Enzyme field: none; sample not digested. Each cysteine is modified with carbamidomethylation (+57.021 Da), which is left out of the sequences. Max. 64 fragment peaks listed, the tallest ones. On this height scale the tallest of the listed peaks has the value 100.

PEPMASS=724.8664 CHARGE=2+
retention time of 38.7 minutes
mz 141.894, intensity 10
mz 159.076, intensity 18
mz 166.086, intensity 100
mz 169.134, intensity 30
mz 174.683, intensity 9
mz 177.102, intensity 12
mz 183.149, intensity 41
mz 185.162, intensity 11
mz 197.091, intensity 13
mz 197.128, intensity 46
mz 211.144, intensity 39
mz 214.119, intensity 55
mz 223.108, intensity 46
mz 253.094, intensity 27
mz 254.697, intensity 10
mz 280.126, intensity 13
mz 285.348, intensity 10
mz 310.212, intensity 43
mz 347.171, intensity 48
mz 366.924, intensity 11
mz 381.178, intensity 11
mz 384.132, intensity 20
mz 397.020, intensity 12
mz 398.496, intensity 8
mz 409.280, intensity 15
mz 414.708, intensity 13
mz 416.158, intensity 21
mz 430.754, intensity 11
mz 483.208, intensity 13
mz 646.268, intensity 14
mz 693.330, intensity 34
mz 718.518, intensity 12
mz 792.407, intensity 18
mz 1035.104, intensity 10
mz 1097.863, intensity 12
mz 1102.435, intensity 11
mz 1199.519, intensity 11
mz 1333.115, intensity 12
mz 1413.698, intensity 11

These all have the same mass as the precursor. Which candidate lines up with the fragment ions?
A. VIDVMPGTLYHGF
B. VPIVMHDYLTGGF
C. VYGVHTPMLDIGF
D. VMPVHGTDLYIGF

B
Looking at matched b and y ions, we get 2 for A, 8 for B, 3 for C and 2 for D.

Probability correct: 0.99
Peaks accounted for:
* 166.086 = y1
* 169.134 = a2
* 197.128 = b2
* 223.108 = y2
* 280.126 = y3
* 310.212 = b3
* 381.178 = y4
* 384.132 = internal MHD
* 409.280 = b4
* 416.158 = internal HDY
* 792.407 = b7